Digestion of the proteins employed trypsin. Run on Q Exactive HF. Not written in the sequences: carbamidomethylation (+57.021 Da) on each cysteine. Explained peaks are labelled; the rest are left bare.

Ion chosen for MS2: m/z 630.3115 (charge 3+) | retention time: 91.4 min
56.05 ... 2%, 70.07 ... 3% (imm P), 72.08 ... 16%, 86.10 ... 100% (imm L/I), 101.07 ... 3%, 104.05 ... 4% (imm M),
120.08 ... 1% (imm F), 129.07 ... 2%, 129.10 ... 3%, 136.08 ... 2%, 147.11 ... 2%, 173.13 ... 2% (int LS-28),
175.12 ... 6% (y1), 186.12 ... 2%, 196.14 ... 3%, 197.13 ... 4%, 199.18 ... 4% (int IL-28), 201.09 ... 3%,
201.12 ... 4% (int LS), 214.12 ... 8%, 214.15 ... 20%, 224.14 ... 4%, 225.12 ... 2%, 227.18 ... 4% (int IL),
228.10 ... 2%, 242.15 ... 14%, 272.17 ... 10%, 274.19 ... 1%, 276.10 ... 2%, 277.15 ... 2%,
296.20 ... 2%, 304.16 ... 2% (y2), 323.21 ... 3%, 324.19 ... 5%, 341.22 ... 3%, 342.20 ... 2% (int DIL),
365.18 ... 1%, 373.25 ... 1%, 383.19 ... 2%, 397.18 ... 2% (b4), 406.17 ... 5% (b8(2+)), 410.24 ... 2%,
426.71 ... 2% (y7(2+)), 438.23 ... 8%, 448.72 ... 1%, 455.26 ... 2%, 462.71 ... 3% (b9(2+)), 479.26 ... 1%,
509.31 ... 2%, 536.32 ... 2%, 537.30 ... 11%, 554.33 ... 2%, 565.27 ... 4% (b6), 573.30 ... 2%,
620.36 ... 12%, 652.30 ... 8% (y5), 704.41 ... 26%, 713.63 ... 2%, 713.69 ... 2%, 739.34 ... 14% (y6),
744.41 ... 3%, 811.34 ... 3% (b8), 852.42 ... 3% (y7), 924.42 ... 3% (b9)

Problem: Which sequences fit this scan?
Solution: ATHSPAMDILLSSNFER (confidence 0.99)
Probable second peptide in the scan: QIVNVPSFVVR (2+), giving b2 242.15, y2 274.19, b3 341.22, y3 373.25, b4 455.26, b5 554.33, y6 704.41